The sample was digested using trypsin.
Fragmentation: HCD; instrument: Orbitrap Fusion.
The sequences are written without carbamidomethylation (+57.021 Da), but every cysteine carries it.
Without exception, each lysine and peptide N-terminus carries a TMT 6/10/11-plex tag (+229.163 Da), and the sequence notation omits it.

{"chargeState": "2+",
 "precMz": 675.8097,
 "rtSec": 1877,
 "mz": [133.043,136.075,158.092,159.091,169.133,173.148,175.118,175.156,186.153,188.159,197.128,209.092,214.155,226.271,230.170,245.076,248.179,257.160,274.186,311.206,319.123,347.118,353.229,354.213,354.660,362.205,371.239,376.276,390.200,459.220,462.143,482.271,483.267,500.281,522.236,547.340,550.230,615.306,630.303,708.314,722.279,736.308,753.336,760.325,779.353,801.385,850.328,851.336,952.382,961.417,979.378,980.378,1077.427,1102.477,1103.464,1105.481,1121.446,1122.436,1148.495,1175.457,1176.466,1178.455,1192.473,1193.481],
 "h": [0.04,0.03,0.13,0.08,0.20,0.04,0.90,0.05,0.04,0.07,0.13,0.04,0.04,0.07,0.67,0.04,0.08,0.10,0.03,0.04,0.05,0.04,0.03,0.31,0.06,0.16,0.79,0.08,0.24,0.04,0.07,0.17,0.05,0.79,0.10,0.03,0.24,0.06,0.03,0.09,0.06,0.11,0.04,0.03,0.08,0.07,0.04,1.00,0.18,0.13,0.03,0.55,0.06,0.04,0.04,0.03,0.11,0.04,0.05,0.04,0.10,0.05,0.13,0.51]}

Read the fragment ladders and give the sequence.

The precursor at m/z 675.8097 with charge 2+ has a neutral mass of 1349.605 Da.

With water plus a proton (19.018) as the starting point, the y ladder from the C-terminus reads:
y1 175.118: +156.100 = R
y2 274.186: +99.068 = V
y3 371.239: +97.053 = P
y4 500.281: +129.042 = E
y5 615.306: +115.025 = D
y6 801.385: +186.079 = W
y7 961.417: +160.032 = C(+57.02)
Intact peptide (MH+) less the final y ion: 389.20 = C(+57.02) with the terminal +229.16

The b-ion series, read from the N-terminus, with a start of 1.007 (one proton):
b1 390.200: +389.193 = C(+57.02) with the terminal +229.16
b2 550.230: +160.030 = C(+57.02)
b3 736.308: +186.078 = W
b4 851.336: +115.028 = D
b5 980.378: +129.042 = E
b6 1077.427: +97.049 = P
Last b ion to MH+ minus water: 255.17 = tentatively R + V, order unknown

Peptide: CCWDEPVR | calculated mass: 1349.606 Da.

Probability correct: 99%
Peaks accounted for: {"b4": 851.336, "y1": 175.118, "y3": 371.239, "y4": 500.281, "cleaved tag": 230.170, "b5": 980.378, "y3-NH3": 354.213, "b2": 550.230, "b1": 390.200, "internal PV-CO": 169.133, "a5": 952.382, "y4-H2O": 482.271, "a1": 362.205, "internal PV": 197.128, "y7": 961.417, "y1-NH3": 158.092, "b3": 736.308, "y2-NH3": 257.160, "a2": 522.236, "a3": 708.314, "imm W": 159.091, "y6": 801.385, "internal CWD": 462.143, "y5": 615.306, "b6": 1077.427, "internal CW-CO": 319.123, "internal DE": 245.076, "imm C(cam)": 133.043, "internal CW": 347.118, "y2": 274.186, "y3-H2O": 353.229}